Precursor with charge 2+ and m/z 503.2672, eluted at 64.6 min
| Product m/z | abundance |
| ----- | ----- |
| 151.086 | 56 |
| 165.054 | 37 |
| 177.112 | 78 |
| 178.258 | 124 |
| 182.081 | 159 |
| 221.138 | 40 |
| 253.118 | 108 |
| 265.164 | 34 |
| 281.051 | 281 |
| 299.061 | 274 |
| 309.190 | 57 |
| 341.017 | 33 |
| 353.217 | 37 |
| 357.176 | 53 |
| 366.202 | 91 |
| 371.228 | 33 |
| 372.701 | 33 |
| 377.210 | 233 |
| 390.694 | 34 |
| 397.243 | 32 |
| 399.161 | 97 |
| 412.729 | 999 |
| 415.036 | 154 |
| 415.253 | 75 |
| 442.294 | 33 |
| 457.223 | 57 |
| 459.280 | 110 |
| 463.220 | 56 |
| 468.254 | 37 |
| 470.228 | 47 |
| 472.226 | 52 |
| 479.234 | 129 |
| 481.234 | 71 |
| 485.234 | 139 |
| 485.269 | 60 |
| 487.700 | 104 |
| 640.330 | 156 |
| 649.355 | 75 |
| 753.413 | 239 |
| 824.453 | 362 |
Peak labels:
- 182.08: y1
- 253.12: y2
- 357.18: b3
- 366.20: y3
- 371.23: internal SVLA
- 397.24: internal PSVL
- 640.33: b6
- 649.36: y6
- 753.41: b7
- 824.45: b8
Sequence: QEVPSVLAY [98%]
Modifications: none
Molecular formula: C46H72N10O15
Precursor error: +2.0 ppm
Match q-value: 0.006
Protein's organism: Homo sapiens

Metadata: Sample: Homo sapiens. Sample details: material: brain tumor tissue; clinical group: medulloblastoma; extract: HLA class I immunoprecipitation (W6/32). Digestion enzyme: none used. These are CID spectra acquired on Orbitrap Fusion Lumos.